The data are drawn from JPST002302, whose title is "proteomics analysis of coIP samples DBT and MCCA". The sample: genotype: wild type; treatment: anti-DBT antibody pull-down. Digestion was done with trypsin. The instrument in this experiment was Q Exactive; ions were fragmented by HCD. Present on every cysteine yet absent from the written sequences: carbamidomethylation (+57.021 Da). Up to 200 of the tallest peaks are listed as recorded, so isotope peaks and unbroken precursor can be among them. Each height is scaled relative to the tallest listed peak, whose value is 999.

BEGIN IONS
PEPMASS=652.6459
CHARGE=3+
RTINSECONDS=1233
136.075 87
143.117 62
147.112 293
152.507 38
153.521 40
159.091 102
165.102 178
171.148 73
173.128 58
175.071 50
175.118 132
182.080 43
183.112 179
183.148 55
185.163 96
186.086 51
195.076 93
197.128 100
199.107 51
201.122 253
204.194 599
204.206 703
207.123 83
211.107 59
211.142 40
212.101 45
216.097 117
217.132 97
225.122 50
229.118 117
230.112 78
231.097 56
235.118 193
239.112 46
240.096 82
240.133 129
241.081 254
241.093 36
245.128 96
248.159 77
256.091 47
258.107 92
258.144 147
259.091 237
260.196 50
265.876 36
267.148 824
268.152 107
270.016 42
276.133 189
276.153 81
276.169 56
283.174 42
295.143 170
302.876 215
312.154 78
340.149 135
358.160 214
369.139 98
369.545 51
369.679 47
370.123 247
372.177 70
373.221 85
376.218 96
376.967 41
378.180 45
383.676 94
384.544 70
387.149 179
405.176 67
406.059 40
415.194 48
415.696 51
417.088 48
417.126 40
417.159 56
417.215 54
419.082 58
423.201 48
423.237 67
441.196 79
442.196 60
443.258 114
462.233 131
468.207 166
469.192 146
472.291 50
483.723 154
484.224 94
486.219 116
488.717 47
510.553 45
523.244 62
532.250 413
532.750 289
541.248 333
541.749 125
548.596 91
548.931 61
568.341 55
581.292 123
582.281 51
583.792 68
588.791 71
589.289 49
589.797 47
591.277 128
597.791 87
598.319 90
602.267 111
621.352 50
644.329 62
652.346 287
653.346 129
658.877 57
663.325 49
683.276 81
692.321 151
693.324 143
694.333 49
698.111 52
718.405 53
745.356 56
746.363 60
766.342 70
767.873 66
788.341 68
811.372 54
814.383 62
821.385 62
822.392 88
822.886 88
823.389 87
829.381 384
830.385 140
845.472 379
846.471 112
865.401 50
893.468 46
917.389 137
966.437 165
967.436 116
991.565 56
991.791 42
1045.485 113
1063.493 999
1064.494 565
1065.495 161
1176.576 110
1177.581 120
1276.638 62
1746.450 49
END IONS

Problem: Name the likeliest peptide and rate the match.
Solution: {"FFQEEVIPHHTEWEK": 0.99}

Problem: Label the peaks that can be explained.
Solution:
147.112 y1
276.153 y2
462.233 y3
591.277 y4
692.321 y5
829.381 y6
415.194 y6++
966.437 y7
483.723 y7++
1063.493 y8
532.250 y8++
1176.576 y9
588.791 y9++
295.143 b2
423.201 b3
258.144 y2-H2O
811.372 y6-H2O
1045.485 y8-H2O
523.244 y8-H2O++
822.392 y13-H2O++
267.148 a2
340.149 internal-EEV-H2O
358.160 internal-EEV
369.139 internal-QEE-H2O
372.177 internal-PHH
387.149 internal-QEE
405.176 internal-FQE
486.219 internal-QEEV
602.267 internal-PHHTE
788.341 internal-PHHTEW
159.091 imm(W)
268.152 a2 13C
415.696 y6++ 13C
484.224 y7++ 13C
532.750 y8++ 13C
589.289 y9++ 13C
830.385 y6 13C
967.436 y7 13C
1064.494 y8 13C
1065.495 y8 13C2
1177.581 y9 13C

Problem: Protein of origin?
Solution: Long-chain specific acyl-CoA dehydrogenase, mitochondrial (Acadl, P51174), residues 67 to 81.

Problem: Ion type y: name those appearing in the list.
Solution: y1, y2, y3, y4, y5, y6, y7, y8 and y9.

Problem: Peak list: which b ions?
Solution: b2 and b3.

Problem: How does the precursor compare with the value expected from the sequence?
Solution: Using the theoretical m/z of 652.6477, one obtains an error of -2.8 ppm.